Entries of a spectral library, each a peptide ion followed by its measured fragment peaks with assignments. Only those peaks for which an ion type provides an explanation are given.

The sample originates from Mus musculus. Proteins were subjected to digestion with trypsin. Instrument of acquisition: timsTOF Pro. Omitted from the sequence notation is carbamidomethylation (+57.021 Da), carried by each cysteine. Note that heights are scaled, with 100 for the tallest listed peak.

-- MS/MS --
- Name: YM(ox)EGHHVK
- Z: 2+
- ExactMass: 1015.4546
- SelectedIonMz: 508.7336
#m/z  Relative  annotation
383.239  31  y3
427.211  26  y7 2+
499.729  22  p-H2O 2+
500.231  74  p-NH3 2+
577.317  29  y5
634.229  22  b5
688.359  27  y6-H2O
706.366  63  y6
707.288  32  b6-CH4SO
789.402  100  y7-CH4SO
806.363  21  b7-CH4SO
853.399  61  y7
870.348  31  b7
Est. probability: 99%

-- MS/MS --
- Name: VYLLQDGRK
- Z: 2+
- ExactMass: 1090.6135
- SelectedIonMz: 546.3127
#m/z  Relative  annotation
235.145  8  a2
249.161  3  internal YL-CO
263.140  12  b2
277.154  2  internal YL
343.210  3  y3-NH3
360.236  9  y3
376.223  10  b3
585.307  3  y5-H2O
586.293  11  y5-NH3
603.321  56  y5
699.382  9  y6-NH3
716.404  86  y6
812.461  10  y7-NH3
829.488  100  y7
975.524  4  y8-NH3
992.550  33  y8
Est. probability: 99%

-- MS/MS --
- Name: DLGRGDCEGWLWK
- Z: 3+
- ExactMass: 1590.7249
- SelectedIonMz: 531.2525
#m/z  Relative  annotation
316.166  4  y2-NH3
333.191  7  y2
386.177  4  internal GRGD
446.275  7  y3
614.286  11  b6
632.354  7  y4
689.378  20  y5
774.323  9  b7
818.413  7  y6
960.393  5  b9
1306.596  3  y10
1345.611  9  y11-H2O
1363.622  100  y11
1476.694  6  y12
Est. probability: 99%

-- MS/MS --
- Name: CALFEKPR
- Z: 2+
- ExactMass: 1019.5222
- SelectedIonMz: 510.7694
#m/z  Relative  annotation
400.264  12  y3
529.309  47  y4
676.376  100  y5
772.437  4  y6-NH3
789.461  100  y6
860.496  34  y7
Est. probability: 99%